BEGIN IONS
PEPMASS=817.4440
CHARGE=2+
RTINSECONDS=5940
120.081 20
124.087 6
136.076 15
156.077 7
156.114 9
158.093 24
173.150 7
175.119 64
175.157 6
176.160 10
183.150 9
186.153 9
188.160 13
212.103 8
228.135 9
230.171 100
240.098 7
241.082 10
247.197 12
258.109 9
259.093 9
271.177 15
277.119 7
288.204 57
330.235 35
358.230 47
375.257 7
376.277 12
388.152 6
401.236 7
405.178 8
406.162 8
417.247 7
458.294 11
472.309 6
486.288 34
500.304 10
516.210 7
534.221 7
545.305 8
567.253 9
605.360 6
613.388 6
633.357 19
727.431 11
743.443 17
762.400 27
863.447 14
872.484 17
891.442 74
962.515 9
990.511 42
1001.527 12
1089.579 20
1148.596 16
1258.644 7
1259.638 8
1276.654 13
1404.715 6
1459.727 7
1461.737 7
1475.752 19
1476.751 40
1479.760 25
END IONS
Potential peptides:
- [+229.1629]-QQFEEVVQELR | 0.99
Modifications: a TMT 6/10/11-plex tag on the N-terminus; Formula: C69[13C]4H117N18[15N]O23; Theoretical neutral mass: 1632.8674 Da; Species: Mus musculus; Neutral mass: 1632.873 Da
Annotated peaks:
120.081,Imm-F
158.093,y1-NH3
175.119,y1
228.135,int. VQ
230.171,intact tag
240.098,int. QE-H2O
241.082,int. EE-H2O
258.109,int. QE
259.093,int. EE
271.177,y2-NH3
277.119,int. FE
288.204,y2
330.235,a1
358.230,b1
388.152,int. FEE-H2O
405.178,int. QFE
406.162,int. FEE
417.247,y3
458.294,a2
486.288,b2
534.221,int. QFEE
545.305,y4
605.360,a3
633.357,b3
743.443,y6
762.400,b4
863.447,a5
872.484,y7
891.442,b5
962.515,a6
990.511,b6
1001.527,y8
1089.579,b7
1148.596,y9
1258.644,y10-H2O
1259.638,y10-NH3
1276.654,y10

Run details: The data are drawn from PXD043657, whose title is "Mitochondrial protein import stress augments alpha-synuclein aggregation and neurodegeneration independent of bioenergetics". Sampled organism(s): Mus musculus. Experimental condition: material: spinal cord, Triton X-100 insoluble fraction; extract: 0.5% Triton X-100 insoluble fraction. The peptides come from proteins digested with trypsin. Acquisition instrument: Orbitrap Fusion Lumos.